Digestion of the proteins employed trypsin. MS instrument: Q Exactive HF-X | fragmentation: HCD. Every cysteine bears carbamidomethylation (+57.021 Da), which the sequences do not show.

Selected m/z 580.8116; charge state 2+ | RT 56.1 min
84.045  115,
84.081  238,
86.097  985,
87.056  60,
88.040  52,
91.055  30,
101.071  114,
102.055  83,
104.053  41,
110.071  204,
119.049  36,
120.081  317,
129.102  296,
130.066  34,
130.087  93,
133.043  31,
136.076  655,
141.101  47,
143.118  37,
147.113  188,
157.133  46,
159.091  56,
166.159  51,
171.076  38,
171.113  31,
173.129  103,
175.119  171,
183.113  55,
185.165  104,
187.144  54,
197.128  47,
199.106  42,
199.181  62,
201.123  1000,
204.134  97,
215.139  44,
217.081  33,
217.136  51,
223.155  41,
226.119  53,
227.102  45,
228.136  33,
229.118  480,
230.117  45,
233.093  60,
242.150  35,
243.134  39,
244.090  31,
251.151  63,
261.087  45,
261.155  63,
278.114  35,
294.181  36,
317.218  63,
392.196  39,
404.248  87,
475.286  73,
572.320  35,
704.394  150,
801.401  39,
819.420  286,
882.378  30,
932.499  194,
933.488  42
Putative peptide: DLLDTQASLGK 0.99
PTMs: none
Molecular formula: C49H85N13O19
Precursor error: +0.2 ppm
Explained intensity: 59%
Cleavages seen: 8 of 10
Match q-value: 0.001
Residues whose order the peaks leave open: D1-L2, T5-Q6
Peak identities: 84.045 -> immonium Q-NH3, 84.081 -> immonium K-NH3, 86.097 -> immonium L/I, 88.040 -> a1, 101.071 -> immonium Q, 129.102 -> y1-H2O, 130.087 -> y1-NH3, 143.118 -> int. LG-CO, 147.113 -> y1, 171.113 -> int. LG, 201.123 -> a2, 204.134 -> y2, 217.081 -> int. DT, 229.118 -> b2, 317.218 -> y3, 404.248 -> y4, 475.286 -> y5, 704.394 -> y7, 801.401 -> y8-H2O, 819.420 -> y8, 932.499 -> y9